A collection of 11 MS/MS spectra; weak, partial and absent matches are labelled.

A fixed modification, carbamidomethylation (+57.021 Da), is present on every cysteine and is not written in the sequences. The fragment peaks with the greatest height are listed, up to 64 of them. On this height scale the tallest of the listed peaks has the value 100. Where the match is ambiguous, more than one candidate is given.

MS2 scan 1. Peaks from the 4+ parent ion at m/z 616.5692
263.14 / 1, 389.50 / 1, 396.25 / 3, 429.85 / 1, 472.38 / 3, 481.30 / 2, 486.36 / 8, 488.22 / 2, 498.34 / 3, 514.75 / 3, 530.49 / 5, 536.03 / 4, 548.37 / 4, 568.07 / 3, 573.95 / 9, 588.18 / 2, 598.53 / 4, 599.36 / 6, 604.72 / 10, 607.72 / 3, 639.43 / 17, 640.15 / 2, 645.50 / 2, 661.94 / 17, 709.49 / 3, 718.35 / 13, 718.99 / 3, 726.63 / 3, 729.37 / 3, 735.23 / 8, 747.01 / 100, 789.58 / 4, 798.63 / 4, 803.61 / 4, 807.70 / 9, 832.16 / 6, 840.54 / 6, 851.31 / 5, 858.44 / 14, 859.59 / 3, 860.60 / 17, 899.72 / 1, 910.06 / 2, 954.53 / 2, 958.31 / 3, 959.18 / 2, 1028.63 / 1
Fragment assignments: 481.30 = y8++; 604.72 = y10++ +FV; 661.94 = y11++ +D; 718.35 = y12++ +L; 747.01 = y13++ +G; 803.61 = y14++ +I; 832.16 = y15++ +G; 860.60 = y16++ +G; 573.95 = y16+++; 639.43 = y18+++ +PV; 735.23 = y21+++ +SSL; 548.37 = b5; 858.44 = b9; 486.36 = b10++ +I; 1028.63 = b11 +G; 514.75 = b11++; 840.54 = b9-H2O; 859.59 = b9 isotope
Candidate peptides:
- FLSSLPVGGIGLDFVHDN[Deamidated]GYNLK (tentative, 45%)
- FLSSLPVGGLGLDFVHDN[Deamidated]GYNLK (tentative, 45%)
- FLSSLPVGGIGLDFVHDNGYN[Deamidated]LK (speculative, 10%)

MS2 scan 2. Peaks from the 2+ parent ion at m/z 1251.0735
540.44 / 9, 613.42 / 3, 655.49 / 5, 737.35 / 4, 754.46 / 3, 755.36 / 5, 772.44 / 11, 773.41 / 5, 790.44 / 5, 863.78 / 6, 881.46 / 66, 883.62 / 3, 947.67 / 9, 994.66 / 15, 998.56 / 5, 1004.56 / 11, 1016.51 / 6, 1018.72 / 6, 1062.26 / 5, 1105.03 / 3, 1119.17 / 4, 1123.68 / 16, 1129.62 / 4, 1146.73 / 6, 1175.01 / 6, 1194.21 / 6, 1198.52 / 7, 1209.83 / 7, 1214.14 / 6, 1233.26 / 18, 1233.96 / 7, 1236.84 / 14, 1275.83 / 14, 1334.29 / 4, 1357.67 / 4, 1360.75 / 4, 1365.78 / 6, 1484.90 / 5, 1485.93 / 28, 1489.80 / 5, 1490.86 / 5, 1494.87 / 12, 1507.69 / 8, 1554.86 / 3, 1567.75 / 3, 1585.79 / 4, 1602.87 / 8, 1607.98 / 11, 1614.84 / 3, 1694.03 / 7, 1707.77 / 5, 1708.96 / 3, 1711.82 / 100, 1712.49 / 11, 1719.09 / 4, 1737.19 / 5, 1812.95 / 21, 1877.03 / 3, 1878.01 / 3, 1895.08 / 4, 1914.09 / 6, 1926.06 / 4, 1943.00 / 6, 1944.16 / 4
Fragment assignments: 947.67 = y7; 1018.72 = y8 +A; 1146.73 = y9 +Q; 1275.83 = y10 +E; 1485.93 = y12 +PI; 1614.84 = y13 +E; 1711.82 = y14 +P; 1812.95 = y15 +T; 1914.09 = y16 +T; 1194.21 = y21++; 790.44 = b8; 1016.51 = b10 +PE; 1554.86 = b15; 1943.00 = b18 +CEV; 1129.62 = y9-NH3; 1694.03 = y14-H2O; 772.44 = b8-H2O; 998.56 = b10-H2O; 1209.83 = b12-NH3; 1926.06 = b18-NH3; 1944.16 = b18 isotope
Candidate peptides:
- NAGVDMTTPEPIEQACEVFEQK[Label:13C(6)15N(2)] (firm, 99%)
Modifications: a heavy SILAC label on K22; Molecular formula: C99[13C]6H165N25[15N]2O39S2; Precursor mass error: -0.7 ppm; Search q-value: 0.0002; Taxon: Staphylococcus aureus; Residues the ladder does not order: A2-M6, P11-I12, C16-V18, F19-K22

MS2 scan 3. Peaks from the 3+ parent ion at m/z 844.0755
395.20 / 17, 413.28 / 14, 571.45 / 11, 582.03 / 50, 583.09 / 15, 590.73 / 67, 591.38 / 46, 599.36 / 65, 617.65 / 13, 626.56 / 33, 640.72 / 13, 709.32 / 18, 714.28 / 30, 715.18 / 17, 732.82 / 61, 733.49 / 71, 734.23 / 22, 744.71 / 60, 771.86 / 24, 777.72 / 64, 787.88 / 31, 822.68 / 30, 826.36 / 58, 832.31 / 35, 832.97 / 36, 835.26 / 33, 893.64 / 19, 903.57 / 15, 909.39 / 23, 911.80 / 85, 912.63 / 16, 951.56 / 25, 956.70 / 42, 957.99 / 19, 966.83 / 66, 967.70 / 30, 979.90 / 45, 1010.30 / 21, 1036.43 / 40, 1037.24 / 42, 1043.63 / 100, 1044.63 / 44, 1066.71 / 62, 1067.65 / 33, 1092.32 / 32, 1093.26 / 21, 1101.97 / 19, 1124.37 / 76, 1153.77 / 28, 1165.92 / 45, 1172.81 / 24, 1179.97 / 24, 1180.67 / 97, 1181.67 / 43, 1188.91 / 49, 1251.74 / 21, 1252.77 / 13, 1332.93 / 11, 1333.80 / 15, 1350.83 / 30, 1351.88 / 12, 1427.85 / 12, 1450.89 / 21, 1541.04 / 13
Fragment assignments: 413.28 = y3 +EEK[Label:13C(6)15N(2)]; 599.36 = y5 +SV; 956.70 = y8 +ELD; 1043.63 = y9 +S; 640.72 = y11++ +VH; 732.82 = y13++ +NA; 911.80 = y16++ +IED; 979.90 = y17++ +K[Label:13C(6)15N(2)]; 1036.43 = y18++ +N; 1165.92 = y20++ +EE; 777.72 = y20+++; 709.32 = b6; 822.68 = b7 +I; 951.56 = b8 +E; 1066.71 = b9 +D; 1251.74 = b11 +NA; 626.56 = b11++; 744.71 = b13++ +VH; 787.88 = b14++ +S; 909.39 = b16++ +EL; 966.83 = b17++ +D; 1010.30 = b18++ +S; 1124.37 = b20++ +VE; 1188.91 = b21++ +E; 617.65 = b11-H2O++; 1180.67 = y10 or b10; 1350.83 = y12 or b12; 1044.63 = y9 isotope; 1067.65 = b9 isotope; 1252.77 = b11 isotope
Candidate peptides:
- SLEENK[Label:13C(6)15N(2)]IEDNAVHSELDSVEEK[Label:13C(6)15N(2)] (firm, 99%)
Modifications: a heavy SILAC label on K6 and a heavy SILAC label on K22; Molecular formula: C92[13C]12H168N24[15N]4O44; Precursor mass error: -0.3 ppm; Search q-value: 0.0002; Taxon: Staphylococcus aureus; Residues the ladder does not order: S1-L2, N10-A11, V12-H13, E15-L16

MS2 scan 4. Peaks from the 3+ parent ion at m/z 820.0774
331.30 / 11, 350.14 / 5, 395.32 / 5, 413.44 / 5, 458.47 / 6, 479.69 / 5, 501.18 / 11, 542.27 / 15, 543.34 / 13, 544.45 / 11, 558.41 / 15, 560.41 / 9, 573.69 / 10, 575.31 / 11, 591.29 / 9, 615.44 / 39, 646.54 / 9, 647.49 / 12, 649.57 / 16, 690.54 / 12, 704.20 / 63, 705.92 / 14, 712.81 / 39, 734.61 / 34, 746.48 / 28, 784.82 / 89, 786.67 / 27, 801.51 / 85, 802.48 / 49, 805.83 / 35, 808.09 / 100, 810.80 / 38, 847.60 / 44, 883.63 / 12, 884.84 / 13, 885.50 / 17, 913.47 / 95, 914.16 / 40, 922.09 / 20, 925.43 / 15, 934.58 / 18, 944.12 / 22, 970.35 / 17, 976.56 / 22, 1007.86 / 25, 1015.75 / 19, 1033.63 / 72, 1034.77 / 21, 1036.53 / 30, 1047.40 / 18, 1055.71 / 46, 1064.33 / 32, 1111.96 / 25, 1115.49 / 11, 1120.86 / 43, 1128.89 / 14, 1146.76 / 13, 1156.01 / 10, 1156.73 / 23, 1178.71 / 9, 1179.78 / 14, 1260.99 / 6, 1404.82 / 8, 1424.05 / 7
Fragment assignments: 331.30 = y3 +IAK; 558.41 = y5 +NI; 615.44 = y6 +G; 746.48 = y7 +M; 847.60 = y8 +T; 976.56 = y9 +E; 1033.63 = y10 +G; 1146.76 = y11 +L; 573.69 = y11++; 1404.82 = y14 +GSN; 712.81 = b13++; 805.83 = b15++ +GE; 922.09 = b17++ +TM; 1007.86 = b19++ +GN; 1064.33 = b20++ +I; 1120.86 = b21++ +I; 1156.01 = b22++ +A; 1036.53 = b9-NH3; 647.49 = b12-H2O++; 1034.77 = y10 isotope
Candidate peptides:
- QPDHYLEAVGSNLGETMGNIIAK isolated at M+1 (firm, 99%)
Modifications: none; Molecular formula: C106H169N29O36S; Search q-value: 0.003; Taxon: Staphylococcus aureus; Residues the ladder does not order: Q1-V9, G10-N12

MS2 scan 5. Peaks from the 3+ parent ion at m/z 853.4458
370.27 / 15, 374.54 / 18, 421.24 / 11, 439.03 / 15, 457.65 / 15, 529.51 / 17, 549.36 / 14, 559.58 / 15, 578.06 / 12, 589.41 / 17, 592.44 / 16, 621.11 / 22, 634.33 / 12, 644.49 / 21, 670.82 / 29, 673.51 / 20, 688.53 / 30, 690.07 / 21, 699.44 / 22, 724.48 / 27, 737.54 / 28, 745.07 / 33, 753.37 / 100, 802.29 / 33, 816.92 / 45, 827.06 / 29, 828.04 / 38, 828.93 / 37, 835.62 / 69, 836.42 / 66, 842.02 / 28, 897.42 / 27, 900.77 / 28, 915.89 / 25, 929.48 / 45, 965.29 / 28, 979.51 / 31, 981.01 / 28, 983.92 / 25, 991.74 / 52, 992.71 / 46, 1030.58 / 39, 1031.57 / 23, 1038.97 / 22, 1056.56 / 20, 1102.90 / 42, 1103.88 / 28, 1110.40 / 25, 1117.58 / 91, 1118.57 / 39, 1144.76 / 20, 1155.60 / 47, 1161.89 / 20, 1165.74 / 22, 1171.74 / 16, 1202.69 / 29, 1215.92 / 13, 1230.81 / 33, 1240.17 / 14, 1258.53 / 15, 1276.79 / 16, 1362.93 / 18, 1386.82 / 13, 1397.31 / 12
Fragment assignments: 644.49 = y6; 1155.60 = y11; 688.53 = y13++ +GY; 802.29 = y15++ +NN; 915.89 = y17++ +IL; 979.51 = y18++ +Q; 621.11 = b11++; 1202.69 = b22++
Candidate peptides:
- MLNEIQILNNGYPMPSVGLGVYK[Label:13C(6)15N(2)] (good, 90%)
Modifications: a heavy SILAC label on K23; Molecular formula: C109[13C]6H184N26[15N]2O33S2; Precursor mass error: -0.3 ppm; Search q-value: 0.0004; Taxon: Staphylococcus aureus; Residues the ladder does not order: M1-I5, P13-V17, G18-Y22

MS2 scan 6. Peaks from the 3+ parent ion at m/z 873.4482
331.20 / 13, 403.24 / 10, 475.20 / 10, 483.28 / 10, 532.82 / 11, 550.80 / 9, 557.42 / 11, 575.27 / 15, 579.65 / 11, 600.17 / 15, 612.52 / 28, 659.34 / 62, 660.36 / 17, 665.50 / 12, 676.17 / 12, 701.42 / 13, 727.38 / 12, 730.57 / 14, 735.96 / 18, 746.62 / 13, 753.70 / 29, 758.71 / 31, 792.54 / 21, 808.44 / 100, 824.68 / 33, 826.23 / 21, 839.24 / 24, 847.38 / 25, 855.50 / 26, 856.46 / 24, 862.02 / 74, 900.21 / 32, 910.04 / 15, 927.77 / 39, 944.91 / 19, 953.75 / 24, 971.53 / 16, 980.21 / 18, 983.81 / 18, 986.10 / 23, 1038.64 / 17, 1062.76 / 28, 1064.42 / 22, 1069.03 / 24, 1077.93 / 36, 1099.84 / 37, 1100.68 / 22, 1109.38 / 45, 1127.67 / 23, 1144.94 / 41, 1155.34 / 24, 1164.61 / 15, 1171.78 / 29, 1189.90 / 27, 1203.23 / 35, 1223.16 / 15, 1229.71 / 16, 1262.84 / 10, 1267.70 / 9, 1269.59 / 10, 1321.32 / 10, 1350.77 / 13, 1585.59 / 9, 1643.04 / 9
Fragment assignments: no assignments
Candidate peptides: no confident match

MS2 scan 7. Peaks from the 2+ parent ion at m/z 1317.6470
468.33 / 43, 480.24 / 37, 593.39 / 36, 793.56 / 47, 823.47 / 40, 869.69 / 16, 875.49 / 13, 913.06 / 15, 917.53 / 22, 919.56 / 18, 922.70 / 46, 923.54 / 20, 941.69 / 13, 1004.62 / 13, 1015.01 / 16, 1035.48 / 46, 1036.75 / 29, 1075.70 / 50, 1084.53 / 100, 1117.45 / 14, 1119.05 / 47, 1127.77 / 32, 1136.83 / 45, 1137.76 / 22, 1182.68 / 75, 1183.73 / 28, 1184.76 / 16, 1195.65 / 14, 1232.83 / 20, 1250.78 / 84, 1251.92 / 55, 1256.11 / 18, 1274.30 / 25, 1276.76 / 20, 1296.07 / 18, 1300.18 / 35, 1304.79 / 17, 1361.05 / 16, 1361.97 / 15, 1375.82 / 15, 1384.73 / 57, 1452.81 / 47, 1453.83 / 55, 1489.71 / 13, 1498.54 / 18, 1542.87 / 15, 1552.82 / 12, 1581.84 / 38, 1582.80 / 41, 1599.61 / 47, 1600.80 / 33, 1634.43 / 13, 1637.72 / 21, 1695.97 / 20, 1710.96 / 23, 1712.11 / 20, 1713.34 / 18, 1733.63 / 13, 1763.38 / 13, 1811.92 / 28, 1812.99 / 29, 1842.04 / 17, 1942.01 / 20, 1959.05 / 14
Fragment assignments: 480.24 = y4; 593.39 = y5 +L; 793.56 = y7 +SI; 922.70 = y8 +E; 1136.83 = y10 +TL; 1250.78 = y11 +N; 1452.81 = y13 +MA; 1581.84 = y14 +E; 1710.96 = y15 +E; 1811.92 = y16 +T; 1127.77 = y20++; 468.33 = b4; 823.47 = b7 +PEE; 1182.68 = b10 +TEE; 1384.73 = b12 +MA; 1498.54 = b13 +N; 1599.61 = b14 +T; 1842.04 = b16 +LE; 1304.79 = y12-NH3; 1582.80 = b14-NH3; 1695.97 = b15-NH3; 923.54 = y8 isotope; 1137.76 = y10 isotope; 1183.73 = b10 isotope; 1251.92 = y11 isotope; 1600.80 = b14 isotope; 1712.11 = y15 isotope; 1812.99 = y16 isotope
Candidate peptides:
- [Delta:H(2)C(2)]-LQISPEETEEMANTLESILDFAK (good, 85%)
Modifications: an acetaldehyde adduct on the N-terminus; Precursor mass error: +0.5 ppm; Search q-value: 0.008; Taxon: Staphylococcus aureus; Residues the ladder does not order: L1-I3, P5-E7, M11-A12, S17-I18, D20-K23

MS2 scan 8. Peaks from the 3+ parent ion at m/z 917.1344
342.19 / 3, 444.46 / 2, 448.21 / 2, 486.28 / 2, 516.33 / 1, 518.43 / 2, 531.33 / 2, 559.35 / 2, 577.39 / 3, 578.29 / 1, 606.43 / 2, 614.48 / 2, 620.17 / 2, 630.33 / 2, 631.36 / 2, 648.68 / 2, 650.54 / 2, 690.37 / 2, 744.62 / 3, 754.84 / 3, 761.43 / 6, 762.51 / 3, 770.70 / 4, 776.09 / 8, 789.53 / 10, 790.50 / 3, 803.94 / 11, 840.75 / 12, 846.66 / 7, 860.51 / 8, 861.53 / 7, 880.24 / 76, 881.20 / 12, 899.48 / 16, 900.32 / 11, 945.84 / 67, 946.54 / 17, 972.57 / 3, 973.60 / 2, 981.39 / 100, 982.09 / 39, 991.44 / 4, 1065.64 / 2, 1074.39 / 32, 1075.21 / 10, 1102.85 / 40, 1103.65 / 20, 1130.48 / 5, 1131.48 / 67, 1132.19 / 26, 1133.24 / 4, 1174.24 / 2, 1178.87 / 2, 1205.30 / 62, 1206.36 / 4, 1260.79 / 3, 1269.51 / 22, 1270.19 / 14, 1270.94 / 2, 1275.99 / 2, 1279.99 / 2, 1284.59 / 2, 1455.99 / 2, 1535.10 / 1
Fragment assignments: 880.24 = y15++; 945.84 = y16++ +M; 981.39 = y17++ +A; 1074.39 = y18++ +W; 1102.85 = y19++ +G; 1131.48 = y20++ +G; 1269.51 = y22++ +EF; 342.19 = b3 +IVE; 789.53 = b7; 860.51 = b8 +A; 991.44 = b9 +M; 1132.19 = b20-H2O++; 840.75 = y22-H2O+++ or y22-NH3+++; 790.50 = b7 isotope
Candidate peptides:
- IVEFGGWAMPVQFSSIK[Label:13C(6)15N(2)]EEHNAVR[Label:13C(6)15N(4)] (good, 90%)
Modifications: a heavy SILAC label on K17 and a heavy SILAC label on R24; Molecular formula: C112[13C]12H187N27[15N]6O35S; Precursor mass error: +0.0 ppm; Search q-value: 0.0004; Taxon: Staphylococcus aureus; Residues the ladder does not order: I1-V2, P10-R24

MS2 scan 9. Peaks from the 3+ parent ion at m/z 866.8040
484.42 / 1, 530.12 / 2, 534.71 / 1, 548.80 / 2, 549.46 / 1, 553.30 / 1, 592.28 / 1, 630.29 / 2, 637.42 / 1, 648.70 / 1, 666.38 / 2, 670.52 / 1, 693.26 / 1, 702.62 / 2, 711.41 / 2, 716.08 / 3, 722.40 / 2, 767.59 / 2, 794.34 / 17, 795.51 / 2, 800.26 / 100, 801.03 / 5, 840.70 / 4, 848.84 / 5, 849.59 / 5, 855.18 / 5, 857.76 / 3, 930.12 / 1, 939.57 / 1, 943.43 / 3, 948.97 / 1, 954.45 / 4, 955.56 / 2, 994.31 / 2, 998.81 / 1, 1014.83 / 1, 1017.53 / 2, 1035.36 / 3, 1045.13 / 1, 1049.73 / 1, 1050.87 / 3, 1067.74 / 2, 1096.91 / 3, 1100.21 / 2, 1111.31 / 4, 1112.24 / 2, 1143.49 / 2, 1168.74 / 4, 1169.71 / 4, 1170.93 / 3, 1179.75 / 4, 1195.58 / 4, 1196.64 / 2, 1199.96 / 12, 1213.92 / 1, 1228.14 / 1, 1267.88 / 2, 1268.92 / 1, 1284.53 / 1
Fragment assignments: 954.45 = y9; 1168.74 = y11 +TL; 1267.88 = y12 +V; 794.34 = y15++ +AIK[Label:13C(6)15N(2)]; 1035.36 = y19++; 767.59 = b7; 1195.58 = b11; 716.08 = b13++ +K[Label:13C(6)15N(2)]V; 955.56 = y9 isotope; 1196.64 = b11 isotope; 1268.92 = y12 isotope
Candidate peptides:
- ATDIEK[Label:13C(6)15N(2)]TDEAIK[Label:13C(6)15N(2)]VTLENGAVLESK[Label:13C(6)15N(2)] (firm, 99%)
Modifications: a heavy SILAC label on K6, a heavy SILAC label on K12 and a heavy SILAC label on K24; Molecular formula: C92[13C]18H188N22[15N]6O42; Precursor mass error: +1.5 ppm; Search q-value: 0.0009; Taxon: Staphylococcus aureus; Residues the ladder does not order: A1-E5, K6-T7, D8-E9, A10-I11, T14-L15, E16-K24

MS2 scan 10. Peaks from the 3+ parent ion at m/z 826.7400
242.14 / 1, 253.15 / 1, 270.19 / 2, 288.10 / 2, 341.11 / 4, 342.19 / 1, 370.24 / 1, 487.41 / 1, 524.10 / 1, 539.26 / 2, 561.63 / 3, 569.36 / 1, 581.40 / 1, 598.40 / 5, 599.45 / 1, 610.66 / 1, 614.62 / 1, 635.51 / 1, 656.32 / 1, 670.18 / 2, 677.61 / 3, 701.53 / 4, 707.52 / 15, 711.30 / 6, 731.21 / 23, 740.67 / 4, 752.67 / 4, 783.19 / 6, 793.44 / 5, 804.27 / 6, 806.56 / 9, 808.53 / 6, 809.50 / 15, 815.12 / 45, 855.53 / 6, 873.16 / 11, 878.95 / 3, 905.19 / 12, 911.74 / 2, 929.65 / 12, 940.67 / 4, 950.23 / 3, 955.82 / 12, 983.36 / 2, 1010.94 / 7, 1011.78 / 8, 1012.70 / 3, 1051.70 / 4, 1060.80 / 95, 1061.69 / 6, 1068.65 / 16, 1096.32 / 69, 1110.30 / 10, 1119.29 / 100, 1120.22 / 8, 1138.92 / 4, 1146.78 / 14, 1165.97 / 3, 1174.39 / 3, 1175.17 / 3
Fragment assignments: 793.44 = y7; 677.61 = y11++; 815.12 = y13++ +LY; 873.16 = y14++ +D; 929.65 = y15++ +I; 1010.94 = y16++ +Y; 1068.65 = y17++ +D; 1119.29 = y18++ +T; 701.53 = b11++; 806.56 = y13-H2O++; 1110.30 = y18-H2O++
Candidate peptides:
- LQTDYIDLYYIHFPDNNTPK[Label:13C(6)15N(2)] (firm, 99%)
Modifications: a heavy SILAC label on K20; Molecular formula: C109[13C]6H164N24[15N]2O35; Precursor mass error: -0.5 ppm; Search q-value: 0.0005; Taxon: Staphylococcus aureus; Residues the ladder does not order: L1-Q2, L8-Y9, Y10-I11, H12-F13, P14-K20

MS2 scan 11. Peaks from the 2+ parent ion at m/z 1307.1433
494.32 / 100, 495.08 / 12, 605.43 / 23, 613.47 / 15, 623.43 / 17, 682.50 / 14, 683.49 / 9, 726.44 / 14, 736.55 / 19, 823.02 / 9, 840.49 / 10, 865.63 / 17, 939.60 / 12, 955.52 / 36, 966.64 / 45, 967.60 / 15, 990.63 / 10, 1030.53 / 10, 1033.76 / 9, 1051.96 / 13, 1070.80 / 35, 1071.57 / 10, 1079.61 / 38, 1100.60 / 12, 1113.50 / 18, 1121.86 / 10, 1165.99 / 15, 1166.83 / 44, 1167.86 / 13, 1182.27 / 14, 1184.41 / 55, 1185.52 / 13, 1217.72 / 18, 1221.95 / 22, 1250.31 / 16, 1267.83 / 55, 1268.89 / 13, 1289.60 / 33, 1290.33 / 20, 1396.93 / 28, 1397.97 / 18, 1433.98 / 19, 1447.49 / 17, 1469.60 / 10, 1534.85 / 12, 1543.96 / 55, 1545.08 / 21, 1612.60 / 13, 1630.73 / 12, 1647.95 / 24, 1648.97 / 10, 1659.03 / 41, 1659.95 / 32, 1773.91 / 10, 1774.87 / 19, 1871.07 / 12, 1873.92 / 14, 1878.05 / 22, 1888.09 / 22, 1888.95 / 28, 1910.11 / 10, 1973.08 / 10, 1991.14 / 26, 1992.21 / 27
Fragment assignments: 494.32 = y4; 623.43 = y5 +E; 736.55 = y6 +L; 865.63 = y7 +E; 966.64 = y8 +T; 1079.61 = y9 +L; 1166.83 = y10 +S; 1267.83 = y11 +T; 1396.93 = y12 +E; 1543.96 = y13 +F; 1659.03 = y14 +D; 1773.91 = y15 +D; 1888.09 = y16 +N; 1184.41 = y20++; 613.47 = b5; 726.44 = b6 +L; 840.49 = b7 +N; 955.52 = b8 +D; 1070.80 = b9 +D; 1217.72 = b10 +F; 1534.85 = b13 +ETS; 1647.95 = b14 +L; 1878.05 = b16 +TE; 939.60 = b16++; 1991.14 = b17 +L; 605.43 = y5-H2O; 1871.07 = y16-NH3; 1973.08 = b17-H2O; 967.60 = y8 isotope; 1167.86 = y10 isotope; 1268.89 = y11 isotope; 1397.97 = y12 isotope; 1545.08 = y13 isotope; 1648.97 = b14 isotope; 1659.95 = y14 isotope; 1888.95 = y16 isotope; 1992.21 = b17 isotope
Candidate peptides:
- FVK[Label:13C(6)15N(2)]DDLNDDFETSLTELEPLEK[Label:13C(6)15N(2)] (firm, 99%)
Modifications: a heavy SILAC label on K3 and a heavy SILAC label on K22; Molecular formula: C103[13C]12H177N21[15N]4O43; Precursor mass error: +0.2 ppm; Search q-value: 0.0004; Taxon: Staphylococcus aureus; Residues the ladder does not order: F1-V2, K3-D5, P19-K22

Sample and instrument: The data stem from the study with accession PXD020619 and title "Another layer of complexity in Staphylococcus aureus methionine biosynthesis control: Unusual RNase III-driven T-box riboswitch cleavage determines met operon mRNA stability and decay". Source species: Staphylococcus aureus subsp. aureus str. Newman. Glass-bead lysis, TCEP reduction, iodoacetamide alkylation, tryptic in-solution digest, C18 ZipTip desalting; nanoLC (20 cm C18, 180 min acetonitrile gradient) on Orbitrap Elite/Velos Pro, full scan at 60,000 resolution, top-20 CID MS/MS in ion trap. The proteins were cleaved with trypsin. MS2 resolution: low (0.5 m/z tolerance).